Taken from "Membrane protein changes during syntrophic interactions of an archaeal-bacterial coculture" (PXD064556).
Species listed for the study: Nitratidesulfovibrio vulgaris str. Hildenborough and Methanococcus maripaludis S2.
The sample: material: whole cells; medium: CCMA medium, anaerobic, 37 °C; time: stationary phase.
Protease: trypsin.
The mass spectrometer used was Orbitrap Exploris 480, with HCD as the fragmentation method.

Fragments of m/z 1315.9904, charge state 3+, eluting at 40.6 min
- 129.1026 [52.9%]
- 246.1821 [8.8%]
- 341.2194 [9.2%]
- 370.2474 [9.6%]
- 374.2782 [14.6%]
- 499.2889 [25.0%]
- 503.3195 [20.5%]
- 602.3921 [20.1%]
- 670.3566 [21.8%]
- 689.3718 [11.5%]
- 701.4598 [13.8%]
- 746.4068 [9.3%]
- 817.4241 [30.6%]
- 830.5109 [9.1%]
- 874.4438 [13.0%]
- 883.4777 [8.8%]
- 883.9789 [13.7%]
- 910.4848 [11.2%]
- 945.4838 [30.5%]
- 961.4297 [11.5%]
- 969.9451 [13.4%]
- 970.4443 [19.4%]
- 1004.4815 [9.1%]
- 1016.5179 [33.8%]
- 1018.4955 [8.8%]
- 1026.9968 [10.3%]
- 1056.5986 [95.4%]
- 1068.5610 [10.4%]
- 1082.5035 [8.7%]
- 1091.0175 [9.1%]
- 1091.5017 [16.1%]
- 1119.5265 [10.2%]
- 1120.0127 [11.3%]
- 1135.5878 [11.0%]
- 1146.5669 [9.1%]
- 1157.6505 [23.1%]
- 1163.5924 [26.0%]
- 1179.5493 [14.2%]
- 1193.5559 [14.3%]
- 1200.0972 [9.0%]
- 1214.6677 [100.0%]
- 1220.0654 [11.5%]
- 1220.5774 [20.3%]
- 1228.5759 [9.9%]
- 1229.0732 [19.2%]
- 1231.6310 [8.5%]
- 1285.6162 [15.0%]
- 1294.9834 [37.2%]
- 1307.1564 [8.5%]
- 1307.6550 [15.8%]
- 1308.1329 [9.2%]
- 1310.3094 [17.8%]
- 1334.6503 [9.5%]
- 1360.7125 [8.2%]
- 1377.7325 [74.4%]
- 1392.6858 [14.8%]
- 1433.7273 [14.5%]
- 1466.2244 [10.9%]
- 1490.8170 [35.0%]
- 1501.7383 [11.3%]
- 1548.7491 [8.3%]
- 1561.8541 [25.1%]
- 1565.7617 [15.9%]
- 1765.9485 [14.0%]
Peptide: AGLKEGNFGAAFGNVDENM(ox)LEGFALYGTPEEVVEKVK
Match probability: 99%
Modified residues: oxidation on M19
Theoretical neutral mass: 3944.9142 Da
Intensity explained: 76%
Bonds covered: 26 of 36
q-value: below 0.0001
Source protein: 5,10-methylenetetrahydromethanopterin reductase (mer, Q6M159)
Position in protein: 249-285
Taxon: Methanococcus maripaludis
Stretches of unproven order: A1-K4, G6-N7, G13-N14, E17-M19, L20-E21, P29-E30, V36-K37
Annotation:
* 246.1821 = y2
* 374.2782 = y3
* 503.3195 = y4
* 602.3921 = y5
* 701.4598 = y6
* 830.5109 = y7
* 1056.5986 = y9
* 1157.6505 = y10
* 1214.6677 = y11
* 1377.7325 = y12
* 689.3718 = y12^2+
* 1490.8170 = y13
* 1561.8541 = y14
* 1765.9485 = y16
* 883.4777 = y16^2+
* 370.2474 = b4
* 499.2889 = b5
* 670.3566 = b7
* 817.4241 = b8
* 874.4438 = b9
* 945.4838 = b10
* 1016.5179 = b11
* 1163.5924 = b12
* 1334.6503 = b14
* 1433.7273 = b15
* 1548.7491 = b16
* 969.9451 = b19^2+
* 1091.0175 = b21^2+
* 1119.5265 = b22^2+
* 1228.5759 = b24^2+
* 129.1026 = y1-H2O
* 1360.7125 = y12-NH3
* 1146.5669 = b12-NH3
* 961.4297 = b19-NH3^2+
* 1082.5035 = b21-NH3^2+
* 1220.0654 = b24-NH3^2+
* 1310.3094 = precursor-NH3^3+
* 883.9789 = y16^2+ 13C
* 970.4443 = b19^2+ 13C
* 1220.5774 = b24-NH3^2+ 13C
* 1229.0732 = b24^2+ 13C